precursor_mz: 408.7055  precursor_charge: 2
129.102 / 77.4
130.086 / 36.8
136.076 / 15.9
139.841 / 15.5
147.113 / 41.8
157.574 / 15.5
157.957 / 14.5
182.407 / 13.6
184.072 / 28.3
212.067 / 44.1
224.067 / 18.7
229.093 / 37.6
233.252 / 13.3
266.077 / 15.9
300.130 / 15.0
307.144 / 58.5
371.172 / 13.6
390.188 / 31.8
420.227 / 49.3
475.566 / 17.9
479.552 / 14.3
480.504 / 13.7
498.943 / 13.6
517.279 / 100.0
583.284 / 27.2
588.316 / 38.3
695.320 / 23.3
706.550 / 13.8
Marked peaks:
y1 +K: 147.113
y2 +C(+57.02): 307.144
y3 +L: 420.227
y4 +P: 517.279
y5 +A: 588.316
b2 +NN: 229.093
b3 +A: 300.130
y1-H2O: 129.102
y1-NH3: 130.086
b2-NH3: 212.067
internal PLC(+57.02): 371.172
Leading candidate: NNAPLC(+57.02)K (prob. 99%)
Calculated mass: 815.3960 Da
Order taken from the database: none

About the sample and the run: Enzyme: trypsin. The instrument in this experiment was Orbitrap Exploris 480; ions were fragmented by HCD.